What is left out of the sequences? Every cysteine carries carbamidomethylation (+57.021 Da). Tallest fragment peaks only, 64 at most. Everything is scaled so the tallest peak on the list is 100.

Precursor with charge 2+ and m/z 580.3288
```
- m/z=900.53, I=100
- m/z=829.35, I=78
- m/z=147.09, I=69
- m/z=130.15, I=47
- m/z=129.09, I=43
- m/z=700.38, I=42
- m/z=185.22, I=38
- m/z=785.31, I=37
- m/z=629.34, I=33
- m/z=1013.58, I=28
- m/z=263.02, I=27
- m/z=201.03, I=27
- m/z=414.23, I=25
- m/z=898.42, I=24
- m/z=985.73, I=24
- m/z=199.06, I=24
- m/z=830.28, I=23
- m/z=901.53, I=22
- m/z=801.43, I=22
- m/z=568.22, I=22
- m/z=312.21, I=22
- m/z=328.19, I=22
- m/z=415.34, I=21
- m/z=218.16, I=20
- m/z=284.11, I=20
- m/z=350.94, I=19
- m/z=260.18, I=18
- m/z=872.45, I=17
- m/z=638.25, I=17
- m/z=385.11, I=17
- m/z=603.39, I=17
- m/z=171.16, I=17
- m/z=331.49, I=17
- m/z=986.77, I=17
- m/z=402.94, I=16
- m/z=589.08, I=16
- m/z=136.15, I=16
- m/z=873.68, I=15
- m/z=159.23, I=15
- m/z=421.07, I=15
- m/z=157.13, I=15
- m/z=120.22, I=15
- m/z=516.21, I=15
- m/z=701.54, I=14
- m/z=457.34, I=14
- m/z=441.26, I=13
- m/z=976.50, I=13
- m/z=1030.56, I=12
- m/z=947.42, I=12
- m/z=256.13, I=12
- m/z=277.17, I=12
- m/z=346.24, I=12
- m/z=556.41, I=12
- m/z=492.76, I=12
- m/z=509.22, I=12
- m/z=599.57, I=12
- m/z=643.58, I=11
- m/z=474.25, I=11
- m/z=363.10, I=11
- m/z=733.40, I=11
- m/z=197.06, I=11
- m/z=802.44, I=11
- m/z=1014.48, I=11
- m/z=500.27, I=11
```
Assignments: 147.09 y1 | 260.18 y2 | 385.11 b3 | 516.21 b4 | 629.34 b5 | 700.38 b6 | 829.35 b7 | 900.53 b8 | 1013.58 b9 | 129.09 a1 | 801.43 a7 | 872.45 y8-H2O or a8 | 701.54 b6 iso1 | 830.28 b7 iso1 | 901.53 b8 iso1 | 1014.48 b9 iso1
Match: RLDMLAEAIK
P(correct): 99%
Precursor mass error: -0.0 ppm; Measured neutral mass: 1158.643 Da; Residues the ladder does not order: R1-D3

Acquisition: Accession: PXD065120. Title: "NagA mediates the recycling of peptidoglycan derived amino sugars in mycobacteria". Organism: Mycolicibacterium smegmatis. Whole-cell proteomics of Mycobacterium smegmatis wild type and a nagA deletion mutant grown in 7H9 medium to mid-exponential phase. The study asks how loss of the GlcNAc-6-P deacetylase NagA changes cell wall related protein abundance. Sample details: material: whole cells; medium: Middlebrook 7H9; time: mid-exponential phase (OD600 0.8); genotype: wild type. Digestion was done with trypsin. Instrument used: Orbitrap Fusion. Fragment tolerance: 0.5 m/z.